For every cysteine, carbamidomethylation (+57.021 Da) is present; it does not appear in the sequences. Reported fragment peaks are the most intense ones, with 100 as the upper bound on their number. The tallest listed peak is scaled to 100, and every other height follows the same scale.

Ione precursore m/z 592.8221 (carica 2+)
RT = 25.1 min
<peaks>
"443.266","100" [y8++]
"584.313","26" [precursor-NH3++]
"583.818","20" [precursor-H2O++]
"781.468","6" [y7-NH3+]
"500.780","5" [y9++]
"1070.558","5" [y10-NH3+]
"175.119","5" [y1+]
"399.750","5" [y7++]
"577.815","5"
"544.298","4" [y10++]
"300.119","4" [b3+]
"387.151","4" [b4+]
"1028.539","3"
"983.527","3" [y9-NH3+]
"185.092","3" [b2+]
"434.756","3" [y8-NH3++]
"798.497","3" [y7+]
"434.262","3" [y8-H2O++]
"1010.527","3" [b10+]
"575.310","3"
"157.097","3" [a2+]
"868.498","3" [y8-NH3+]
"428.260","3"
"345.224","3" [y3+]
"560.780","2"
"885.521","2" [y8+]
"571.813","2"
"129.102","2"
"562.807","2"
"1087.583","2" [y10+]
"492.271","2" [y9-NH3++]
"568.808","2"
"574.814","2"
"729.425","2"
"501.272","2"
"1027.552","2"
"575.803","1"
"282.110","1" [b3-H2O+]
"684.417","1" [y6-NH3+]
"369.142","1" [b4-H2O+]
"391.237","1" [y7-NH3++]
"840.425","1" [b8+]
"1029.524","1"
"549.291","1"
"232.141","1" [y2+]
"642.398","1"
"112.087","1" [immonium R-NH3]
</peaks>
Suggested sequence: PSDSPSLRLGR - 99%
Chemical formula: C49H85N17O17
Precursor mass error: -1.1 ppm
Intensity explained: 86%
Precursor neutral mass: 1183.630 Da
Order taken from the database: P5-R8

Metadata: Sample details: run type: standard. MS/MS fragmentation: HCD. Origin: chemical peptide synthesis.